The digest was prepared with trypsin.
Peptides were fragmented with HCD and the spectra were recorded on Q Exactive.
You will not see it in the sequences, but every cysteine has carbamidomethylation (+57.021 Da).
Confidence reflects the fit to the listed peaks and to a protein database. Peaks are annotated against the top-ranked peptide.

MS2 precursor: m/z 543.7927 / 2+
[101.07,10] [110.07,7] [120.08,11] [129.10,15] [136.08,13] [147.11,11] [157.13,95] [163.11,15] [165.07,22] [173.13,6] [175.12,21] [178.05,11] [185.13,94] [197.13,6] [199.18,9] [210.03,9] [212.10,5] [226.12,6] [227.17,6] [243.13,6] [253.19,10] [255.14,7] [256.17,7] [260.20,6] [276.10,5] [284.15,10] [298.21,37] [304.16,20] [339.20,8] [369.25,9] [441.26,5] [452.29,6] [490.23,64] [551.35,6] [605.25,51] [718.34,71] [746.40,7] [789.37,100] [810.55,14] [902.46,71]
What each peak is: 175.12 is y1, 304.16 is y2, 490.23 is y4, 605.25 is y5, 718.34 is y6, 789.37 is y7, 902.46 is y8, 185.13 is b2, 298.21 is b3, 369.25 is b4, 157.13 is a2, 199.18 is internal LL-CO, 227.17 is internal LL
Call: ALLALDGEER
Match confidence: 99%
Alternative assignments: none close
PTMs: none | Molecular formula: C46H79N13O17 | Precursor mass error: -0.8 ppm | Matched intensity: 73% | Bond coverage: 7 of 9 | Observed mass: 1085.571 Da